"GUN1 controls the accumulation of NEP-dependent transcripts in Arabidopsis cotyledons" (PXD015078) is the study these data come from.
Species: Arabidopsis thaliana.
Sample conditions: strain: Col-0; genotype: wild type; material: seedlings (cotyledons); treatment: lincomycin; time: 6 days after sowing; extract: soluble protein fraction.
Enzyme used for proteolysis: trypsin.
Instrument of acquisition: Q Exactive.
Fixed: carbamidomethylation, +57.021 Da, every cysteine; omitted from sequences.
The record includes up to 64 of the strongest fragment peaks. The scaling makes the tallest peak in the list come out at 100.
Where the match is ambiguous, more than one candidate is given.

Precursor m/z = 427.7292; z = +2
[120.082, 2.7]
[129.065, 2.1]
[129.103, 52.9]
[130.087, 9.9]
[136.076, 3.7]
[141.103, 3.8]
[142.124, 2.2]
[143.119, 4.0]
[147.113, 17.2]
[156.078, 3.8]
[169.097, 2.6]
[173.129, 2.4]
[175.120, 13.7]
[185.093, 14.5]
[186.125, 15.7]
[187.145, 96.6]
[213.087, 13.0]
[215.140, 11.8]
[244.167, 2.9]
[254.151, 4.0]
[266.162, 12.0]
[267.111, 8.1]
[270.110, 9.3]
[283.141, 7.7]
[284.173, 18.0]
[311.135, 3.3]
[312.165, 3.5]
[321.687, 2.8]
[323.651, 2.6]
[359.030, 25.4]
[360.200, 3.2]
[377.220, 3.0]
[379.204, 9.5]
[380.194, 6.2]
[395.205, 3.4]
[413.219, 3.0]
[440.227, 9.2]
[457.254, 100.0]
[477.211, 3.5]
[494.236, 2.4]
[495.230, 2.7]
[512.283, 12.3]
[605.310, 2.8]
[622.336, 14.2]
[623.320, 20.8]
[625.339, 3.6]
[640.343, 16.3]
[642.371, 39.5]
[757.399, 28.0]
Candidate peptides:
#1 PDGKPANR | 0.99
Intensity explained: 40%; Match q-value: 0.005; Measured neutral mass: 853.444 Da; Residues whose order the peaks leave open: A6-N7
Fragment ions: 175.120: y1; 185.093: a2; 213.087: b2; 270.110: b3; 283.141: int PAN; 321.687: y6(2+); 360.200: y3; 379.204: y7(2+); 380.194: b4-H2O; 440.227: y4-NH3; 457.254: y4; 625.339: y6-NH3; 642.371: y6; 757.399: y7